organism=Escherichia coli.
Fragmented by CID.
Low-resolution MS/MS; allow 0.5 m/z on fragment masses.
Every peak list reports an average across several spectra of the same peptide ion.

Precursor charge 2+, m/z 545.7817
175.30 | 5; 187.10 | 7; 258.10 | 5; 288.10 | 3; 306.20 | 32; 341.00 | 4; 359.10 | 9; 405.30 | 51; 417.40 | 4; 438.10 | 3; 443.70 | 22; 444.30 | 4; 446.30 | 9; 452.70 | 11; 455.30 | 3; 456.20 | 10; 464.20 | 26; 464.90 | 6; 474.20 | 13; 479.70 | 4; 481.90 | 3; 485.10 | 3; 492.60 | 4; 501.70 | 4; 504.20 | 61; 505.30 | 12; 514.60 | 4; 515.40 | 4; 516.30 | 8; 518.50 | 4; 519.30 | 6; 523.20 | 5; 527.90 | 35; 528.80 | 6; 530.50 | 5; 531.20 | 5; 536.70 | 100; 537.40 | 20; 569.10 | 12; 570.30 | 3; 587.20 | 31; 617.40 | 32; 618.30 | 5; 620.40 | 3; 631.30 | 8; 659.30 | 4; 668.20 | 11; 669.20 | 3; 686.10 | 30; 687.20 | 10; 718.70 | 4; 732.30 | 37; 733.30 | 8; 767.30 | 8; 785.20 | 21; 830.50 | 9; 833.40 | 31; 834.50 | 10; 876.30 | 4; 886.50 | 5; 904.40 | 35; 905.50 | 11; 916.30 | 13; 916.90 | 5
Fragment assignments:
306.20: y2 +MR
405.30: y3 +V
504.20: y4 +V
617.40: y5 +I
732.30: y6 +D
833.40: y7 +T
904.40: y8 +A
452.70: y8++
187.10: b2 +GE
258.10: b3 +A
359.10: b4 +T
474.20: b5 +D
587.20: b6 +I
686.10: b7 +V
785.20: b8 +V
916.30: b9 +M
288.10: y2-H2O
886.50: y8-H2O
443.70: y8-H2O++
341.00: b4-H2O
456.20: b5-H2O
569.10: b6-H2O
668.20: b7-H2O
767.30: b8-H2O
536.70: prec-H2O++
505.30: y4 iso1
618.30: y5 iso1
669.20: b7-H2O iso1
687.20: b7 iso1
733.30: y6 iso1
834.50: y7 iso1
905.50: y8 iso1
Best match: GEATDIVVMR [0.99]
Intensity explained: 75%